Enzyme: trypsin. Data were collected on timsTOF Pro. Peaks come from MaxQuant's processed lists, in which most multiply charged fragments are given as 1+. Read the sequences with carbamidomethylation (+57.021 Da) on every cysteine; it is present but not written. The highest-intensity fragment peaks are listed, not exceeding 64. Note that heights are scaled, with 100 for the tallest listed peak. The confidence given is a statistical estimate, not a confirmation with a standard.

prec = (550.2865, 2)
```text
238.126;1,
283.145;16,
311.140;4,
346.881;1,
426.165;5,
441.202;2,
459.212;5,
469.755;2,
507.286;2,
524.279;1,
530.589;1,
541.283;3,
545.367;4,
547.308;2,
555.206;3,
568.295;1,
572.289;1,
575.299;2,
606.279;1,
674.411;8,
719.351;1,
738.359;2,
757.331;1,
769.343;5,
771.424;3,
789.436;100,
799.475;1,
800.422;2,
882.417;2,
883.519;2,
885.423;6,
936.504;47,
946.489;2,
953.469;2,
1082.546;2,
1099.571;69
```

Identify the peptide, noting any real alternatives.
YFDEK(+86.04)IAK
Probability correct: 90%
Alternatives: none

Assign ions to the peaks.
m/z 545.367: y4
m/z 674.411: y5
m/z 789.436: y6
m/z 936.504: y7
m/z 311.140: b2
m/z 426.165: b3
m/z 555.206: b4
m/z 769.343: b5
m/z 882.417: b6
m/z 953.469: b7
m/z 771.424: y6-H2O
m/z 283.145: a2
m/z 541.283: precursor-H2O(2+)
m/z 1099.571: precursor
m/z 441.202: int DEK(+86.04)-H2O
m/z 459.212: int DEK(+86.04)
m/z 572.289: int DEK(+86.04)I
m/z 606.279: int FDEK(+86.04)

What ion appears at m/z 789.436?
mz=789.436; ion=y6; description=the last 6 residues (DEKIAK), charge 1+